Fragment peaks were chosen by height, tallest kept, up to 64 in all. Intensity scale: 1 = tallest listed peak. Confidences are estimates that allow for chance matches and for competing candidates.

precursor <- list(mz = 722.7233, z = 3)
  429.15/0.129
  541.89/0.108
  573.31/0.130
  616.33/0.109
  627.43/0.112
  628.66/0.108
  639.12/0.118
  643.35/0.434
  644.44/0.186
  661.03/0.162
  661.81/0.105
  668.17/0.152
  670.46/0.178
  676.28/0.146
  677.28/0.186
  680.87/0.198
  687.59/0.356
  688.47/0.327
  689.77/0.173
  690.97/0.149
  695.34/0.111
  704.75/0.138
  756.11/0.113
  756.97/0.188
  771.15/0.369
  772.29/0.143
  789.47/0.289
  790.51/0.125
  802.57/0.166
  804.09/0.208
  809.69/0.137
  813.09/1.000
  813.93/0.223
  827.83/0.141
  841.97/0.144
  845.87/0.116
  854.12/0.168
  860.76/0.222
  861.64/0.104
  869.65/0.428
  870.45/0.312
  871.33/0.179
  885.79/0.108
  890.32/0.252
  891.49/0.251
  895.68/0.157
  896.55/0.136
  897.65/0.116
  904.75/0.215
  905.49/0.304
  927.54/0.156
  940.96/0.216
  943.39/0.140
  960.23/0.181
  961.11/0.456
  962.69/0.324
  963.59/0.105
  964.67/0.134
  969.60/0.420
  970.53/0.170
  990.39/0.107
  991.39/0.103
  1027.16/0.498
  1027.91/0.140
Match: IDEALINSHVLATSEIFASK[Label:13C(6)15N(2)]
Probability correct: 99%
Alternative assignments: none
Modifications: a heavy SILAC label on K20 | Elemental formula: C90[13C]6H156N22[15N]2O32 | Precursor error: +1.0 ppm | Bond coverage: 11 of 19 | Protein's organism: Homo sapiens | Neutral mass: 2165.148 Da | Order taken from the database: I6-A12, S14-E15, S19-K20
Fragment ions: y5 at 573.31, y7 at 789.47, y8 at 890.32, y15++ at 813.09, y16++ at 869.65, y17++ at 905.49, y18++ at 969.60, y19++ at 1027.16, b4 at 429.15, b16++ at 854.12, b17++ at 927.54, b18++ at 962.69, y9-H2O at 943.39, y7 13C at 790.51

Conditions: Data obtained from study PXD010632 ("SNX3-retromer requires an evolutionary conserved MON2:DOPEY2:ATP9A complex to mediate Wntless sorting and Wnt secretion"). The sample is from Homo sapiens. Recorded for this sample: strain: RPE-1; material: cell lysate; extract: GFP nanotrap immunoprecipitation; silac channels: GFP (light), GFP-SNX3 (medium), GFP-SNX12 (heavy). Digestion protease: trypsin. Recorded with CID fragmentation (instrument: LTQ Orbitrap Velos). Fragment m/z values are accurate only to about 0.5.